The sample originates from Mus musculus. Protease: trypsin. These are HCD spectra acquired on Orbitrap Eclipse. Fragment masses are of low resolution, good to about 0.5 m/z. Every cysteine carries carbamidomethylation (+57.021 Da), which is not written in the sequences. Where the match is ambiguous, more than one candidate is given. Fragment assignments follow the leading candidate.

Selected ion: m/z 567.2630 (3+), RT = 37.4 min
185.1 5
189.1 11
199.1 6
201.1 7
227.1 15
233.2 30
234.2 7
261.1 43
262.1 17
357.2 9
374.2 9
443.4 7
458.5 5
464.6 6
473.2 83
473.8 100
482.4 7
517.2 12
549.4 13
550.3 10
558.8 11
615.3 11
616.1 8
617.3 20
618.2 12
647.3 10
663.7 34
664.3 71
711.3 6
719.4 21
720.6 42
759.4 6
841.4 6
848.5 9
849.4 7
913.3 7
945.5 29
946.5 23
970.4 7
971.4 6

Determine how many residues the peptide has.
It has 15 residues.

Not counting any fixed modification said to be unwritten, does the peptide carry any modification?
No modification to report.

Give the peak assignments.
262.1 -> y2 +SR | 617.3 -> y5 +PEE | 841.4 -> y7 +SH | 615.3 -> y11++ | 663.7 -> y12++ +P | 720.6 -> y13++ +L | 261.1 -> b2 +PY | 374.2 -> b3 +L | 473.8 -> b9++ | 357.2 -> b3-NH3 | 233.2 -> a2

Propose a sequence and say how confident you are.
PYLPMGEASHPEESR
Confidence: 99%
Next best: none in contention

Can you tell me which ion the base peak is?
mz=473.8; ion=b9++; description=the first 9 residues (PYLPMGEAS), charge 2+